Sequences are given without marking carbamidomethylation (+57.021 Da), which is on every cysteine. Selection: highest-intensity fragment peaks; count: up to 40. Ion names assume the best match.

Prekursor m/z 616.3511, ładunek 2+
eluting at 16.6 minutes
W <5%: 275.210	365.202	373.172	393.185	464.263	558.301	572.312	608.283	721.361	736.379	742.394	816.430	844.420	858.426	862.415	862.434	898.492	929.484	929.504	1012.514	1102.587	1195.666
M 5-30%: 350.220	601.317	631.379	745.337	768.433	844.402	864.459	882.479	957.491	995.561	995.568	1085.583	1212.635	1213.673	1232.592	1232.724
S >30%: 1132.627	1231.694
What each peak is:
prec 1231.694
y9 1132.627
y7 882.479
y8 995.561
b8 957.491
y6 768.433
y5 631.379
b9 1085.583
b7 844.402
y7-H2O 864.459
b3 350.220
b5 601.317
y9-NH3²⁺ 558.301
b4 464.263
y2 275.210
Plausible peptides:
1. VHLNHNEIKK [confident, 99%]
Chemical formula: C54H90N18O15
Theoretical neutral mass: 1230.6833 Da
Error: +3.5 ppm
Matched intensity: 65%
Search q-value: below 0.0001
Organism: Chryseobacterium nematophagum
Observed mass: 1230.688 Da

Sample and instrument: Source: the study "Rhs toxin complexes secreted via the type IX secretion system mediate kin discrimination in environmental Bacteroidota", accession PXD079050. The sample under study is from Chryseobacterium nematophagum. Recorded for this sample: material: culture supernatant (secreted proteins); time: overnight culture; extract: TCA precipitation. The enzyme used for digestion was trypsin. Instrument: timsTOF HT.